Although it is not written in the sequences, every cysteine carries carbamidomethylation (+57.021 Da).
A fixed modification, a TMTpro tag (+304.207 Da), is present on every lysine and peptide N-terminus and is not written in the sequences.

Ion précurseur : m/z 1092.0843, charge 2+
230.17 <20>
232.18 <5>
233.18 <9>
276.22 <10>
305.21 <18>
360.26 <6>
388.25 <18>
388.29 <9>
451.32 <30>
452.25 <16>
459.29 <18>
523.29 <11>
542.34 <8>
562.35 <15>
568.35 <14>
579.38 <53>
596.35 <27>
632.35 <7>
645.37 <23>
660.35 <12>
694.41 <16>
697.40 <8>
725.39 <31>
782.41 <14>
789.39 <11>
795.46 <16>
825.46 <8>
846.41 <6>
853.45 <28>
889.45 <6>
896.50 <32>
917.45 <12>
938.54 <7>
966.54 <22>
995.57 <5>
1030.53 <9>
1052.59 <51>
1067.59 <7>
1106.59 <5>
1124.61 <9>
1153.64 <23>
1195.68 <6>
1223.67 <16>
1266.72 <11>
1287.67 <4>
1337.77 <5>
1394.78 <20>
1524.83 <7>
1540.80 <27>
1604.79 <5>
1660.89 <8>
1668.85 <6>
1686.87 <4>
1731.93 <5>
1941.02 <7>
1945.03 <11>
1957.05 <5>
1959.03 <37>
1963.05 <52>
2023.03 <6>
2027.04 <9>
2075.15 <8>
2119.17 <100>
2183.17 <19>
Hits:
1. M(+15.99)AHEGALTGVTTDQK	99%
Elemental formula: C80[13C]14H157N21[15N]4O31S
Monoisotopic mass: 2182.1549 Da
Precursor error: -0.4 ppm
From protein: Titin (TTN, Q8WZ42)
Protein positions: 1822-1836
Order not shown by the fragments: none
Identified fragments: whole tag (305.21), y(1)+ (451.32), b(1)+ (452.25), b(2)-CH4SO+ (459.29), b(2)+ (523.29), y(2)-NH3+ (562.35), y(2)+ (579.38), b(3)-CH4SO+ (596.35), a(3)+ (632.35), b(3)+ (660.35), y(3)+ (694.41), b(4)-CH4SO+ (725.39), b(5)-CH4SO+ (782.41), b(4)+ (789.39), y(4)+ (795.46), b(5)+ (846.41), b(6)-CH4SO+ (853.45), a(6)+ (889.45), y(5)+ (896.50), b(6)+ (917.45), b(7)-CH4SO+ (966.54), y(6)+ (995.57), b(7)+ (1030.53), y(7)+ (1052.59), b(8)-CH4SO+ (1067.59), b(9)-CH4SO+ (1124.61), y(8)+ (1153.64), b(10)-CH4SO+ (1223.67), y(9)+ (1266.72), b(10)+ (1287.67), y(10)+ (1337.77), y(11)+ (1394.78), b(13)-CH4SO+ (1540.80), b(13)+ (1604.79), y(13)+ (1660.89), b(14)-CH4SO+ (1668.85), y(14)+ (1731.93), p+ (2183.17)

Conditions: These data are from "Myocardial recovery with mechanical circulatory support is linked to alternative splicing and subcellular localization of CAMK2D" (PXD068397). The biological material was derived from Homo sapiens. The digest was prepared with trypsin. Instrument: Q Exactive HF-X. These are deconvoluted peaks, so an ion of higher charge, the precursor included, can appear at its 1+ m/z.